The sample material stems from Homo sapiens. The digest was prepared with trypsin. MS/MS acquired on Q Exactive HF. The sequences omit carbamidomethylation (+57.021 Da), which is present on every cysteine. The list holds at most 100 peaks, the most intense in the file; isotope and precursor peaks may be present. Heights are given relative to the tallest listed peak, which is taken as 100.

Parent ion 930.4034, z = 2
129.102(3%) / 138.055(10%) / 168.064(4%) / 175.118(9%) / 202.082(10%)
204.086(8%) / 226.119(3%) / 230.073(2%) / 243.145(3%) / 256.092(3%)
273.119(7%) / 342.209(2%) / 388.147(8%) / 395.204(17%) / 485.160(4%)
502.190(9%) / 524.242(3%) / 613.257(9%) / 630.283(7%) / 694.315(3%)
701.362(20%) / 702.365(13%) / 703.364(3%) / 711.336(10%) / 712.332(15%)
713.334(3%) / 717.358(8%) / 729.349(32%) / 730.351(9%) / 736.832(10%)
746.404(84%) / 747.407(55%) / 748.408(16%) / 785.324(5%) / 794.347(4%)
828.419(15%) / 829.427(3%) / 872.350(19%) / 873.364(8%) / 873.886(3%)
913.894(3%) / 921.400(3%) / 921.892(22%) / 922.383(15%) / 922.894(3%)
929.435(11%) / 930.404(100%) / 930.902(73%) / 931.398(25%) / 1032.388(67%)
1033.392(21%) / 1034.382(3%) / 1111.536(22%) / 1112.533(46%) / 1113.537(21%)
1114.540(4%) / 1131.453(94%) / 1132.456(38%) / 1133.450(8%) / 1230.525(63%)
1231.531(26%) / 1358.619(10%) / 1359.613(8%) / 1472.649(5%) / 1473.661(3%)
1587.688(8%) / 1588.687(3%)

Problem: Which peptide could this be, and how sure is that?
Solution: {"NSADNKVVCSCTEGYR": "99%"}

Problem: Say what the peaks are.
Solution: 175.12 is y1 | 395.20 is y3 | 524.24 is y4 | 785.32 is y6 | 872.35 is y7 | 1032.39 is y8 | 1131.45 is y9 | 1230.53 is y10 | 1358.62 is y11 | 1472.65 is y12 | 736.83 is y12(2+) | 1587.69 is y13 | 794.35 is y13(2+) | 202.08 is b2 | 273.12 is b3 | 388.15 is b4 | 502.19 is b5 | 630.28 is b6 | 729.35 is b7 | 828.42 is b8 | 256.09 is b3-NH3 | 485.16 is b5-NH3 | 613.26 is b6-NH3 | 711.34 is b7-H2O | 712.33 is b7-NH3 | 921.40 is p-H2O(2+) | 921.89 is p-NH3(2+) | 930.40 is p(2+) | 243.15 is int(NK) | 713.33 is b7-NH3 13C | 730.35 is b7 13C | 829.43 is b8 13C | 930.90 is p(2+) 13C | 931.40 is p(2+) 13C2 | 1033.39 is y8 13C | 1132.46 is y9 13C | 1133.45 is y9 13C2 | 1231.53 is y10 13C | 1359.61 is y11 13C | 1473.66 is y12 13C | 1588.69 is y13 13C

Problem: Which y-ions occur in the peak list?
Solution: y1, y3, y4, y6, y7, y8, y9, y10, y11, y12 and y13.

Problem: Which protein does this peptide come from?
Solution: Coagulation factor IX (F9, P00740), residues 147 to 162.

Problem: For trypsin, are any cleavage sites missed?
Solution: Yes, 1; the enzyme did not cut after K6.

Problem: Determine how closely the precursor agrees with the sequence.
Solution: Error -0.8 ppm vs. calculated m/z 930.4042.